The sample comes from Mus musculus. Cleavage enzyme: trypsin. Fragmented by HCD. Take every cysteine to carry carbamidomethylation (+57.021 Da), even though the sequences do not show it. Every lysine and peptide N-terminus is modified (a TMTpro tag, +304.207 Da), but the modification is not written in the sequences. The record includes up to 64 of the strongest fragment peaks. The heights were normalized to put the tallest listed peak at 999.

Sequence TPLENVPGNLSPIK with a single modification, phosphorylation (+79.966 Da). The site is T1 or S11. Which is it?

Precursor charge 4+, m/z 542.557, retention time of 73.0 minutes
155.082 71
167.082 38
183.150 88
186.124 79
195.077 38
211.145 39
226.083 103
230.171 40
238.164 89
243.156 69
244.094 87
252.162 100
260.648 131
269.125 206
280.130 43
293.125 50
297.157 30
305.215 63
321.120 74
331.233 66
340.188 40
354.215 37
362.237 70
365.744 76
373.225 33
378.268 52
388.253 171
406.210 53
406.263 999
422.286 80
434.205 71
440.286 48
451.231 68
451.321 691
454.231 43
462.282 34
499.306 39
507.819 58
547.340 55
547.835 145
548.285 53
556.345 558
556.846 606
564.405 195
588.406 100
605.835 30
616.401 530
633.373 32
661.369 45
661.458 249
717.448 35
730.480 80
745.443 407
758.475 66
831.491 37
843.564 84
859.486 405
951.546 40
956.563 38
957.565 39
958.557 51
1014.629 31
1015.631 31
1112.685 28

ion(s): b1 at 406.263, b3 at 616.401 and b4 at 745.443 | fits: S11 | does not fit: T1. Modified at S11: TPLENVPGNLS(ph)PIK.

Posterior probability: 99%
Peak annotations:
mz,ion
155.08,internal PG
183.15,internal PL-CO
211.15,internal PL
226.08,internal EN-H2O
244.09,internal EN
269.13,internal PGN
305.22,whole tag
331.23,y3++
340.19,internal PLE
365.74,y4-H3PO4++
378.27,a1
406.26,b1
422.29,y5-H3PO4++
451.32,y1
454.23,internal PLEN
507.82,y7-H3PO4++
556.35,y8-H3PO4++
556.85,y8-H3PO4++ isotope
564.41,y2
588.41,a3
616.40,b3
661.46,y3
717.45,a4
730.48,y4-H3PO4
745.44,b4
831.49,a5
843.56,y5-H3PO4
859.49,b5
958.56,b6
1014.63,y7-H3PO4
1015.63,y7-H3PO4 isotope